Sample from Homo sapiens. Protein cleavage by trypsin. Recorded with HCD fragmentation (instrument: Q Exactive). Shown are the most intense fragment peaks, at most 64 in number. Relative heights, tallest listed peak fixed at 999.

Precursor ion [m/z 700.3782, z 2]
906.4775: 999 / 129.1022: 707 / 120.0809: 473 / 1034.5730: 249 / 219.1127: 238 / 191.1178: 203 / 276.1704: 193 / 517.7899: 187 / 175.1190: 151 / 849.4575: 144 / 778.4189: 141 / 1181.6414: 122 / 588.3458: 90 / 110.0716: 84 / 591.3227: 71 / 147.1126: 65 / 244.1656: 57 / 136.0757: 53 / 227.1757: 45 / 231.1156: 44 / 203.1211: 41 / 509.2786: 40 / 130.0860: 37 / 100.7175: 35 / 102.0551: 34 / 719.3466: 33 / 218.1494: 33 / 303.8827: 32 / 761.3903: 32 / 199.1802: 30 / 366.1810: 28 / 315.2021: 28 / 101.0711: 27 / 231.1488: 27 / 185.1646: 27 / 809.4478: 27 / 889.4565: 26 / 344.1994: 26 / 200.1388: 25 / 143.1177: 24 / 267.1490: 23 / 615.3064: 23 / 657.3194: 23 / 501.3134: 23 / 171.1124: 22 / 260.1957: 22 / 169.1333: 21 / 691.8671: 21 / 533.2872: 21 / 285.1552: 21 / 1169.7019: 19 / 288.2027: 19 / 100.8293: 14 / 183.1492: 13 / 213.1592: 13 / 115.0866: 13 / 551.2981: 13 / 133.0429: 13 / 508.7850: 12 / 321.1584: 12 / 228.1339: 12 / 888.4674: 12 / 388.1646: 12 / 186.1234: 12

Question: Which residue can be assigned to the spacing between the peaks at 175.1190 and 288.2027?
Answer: Subtraction gives 113.0837, which matches the residue mass of leucine or isoleucine (L/I) (113.0841).

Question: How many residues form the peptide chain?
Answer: 12 residues.

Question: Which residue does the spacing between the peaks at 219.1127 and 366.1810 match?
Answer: Observed 147.0683, residue mass 147.0684, matched to phenylalanine (F).

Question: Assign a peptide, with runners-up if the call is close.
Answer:
1) AFFKGAW[Trp->Kynurenin]SNVLR [good]

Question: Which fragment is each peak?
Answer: y1 (175.1190), y2 (288.2027), y4 (501.3134), y5 (588.3458), y6 (778.4189), y7 (849.4575), y8 (906.4775), y9 (1034.5730), y9^2 (517.7899), y10 (1181.6414), y10^2 (591.3227), b2 (219.1127), b3 (366.1810), b5 (551.2981), y6-NH3 (761.3903), y8-H2O (888.4674), y8-NH3 (889.4565), y9-H2O^2 (508.7850), y9-NH3^2 (509.2786), b5-H2O (533.2872), a2 (191.1178), p-NH3^2 (691.8671), internal VL-CO (185.1646), internal KG (186.1234), internal VL (213.1592), internal FK (276.1704), Imm-F (120.0809)

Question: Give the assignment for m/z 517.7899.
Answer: What appears at m/z 517.7899 is y9^2, namely the last 9 residues (KGAWSNVLR), charge 2+.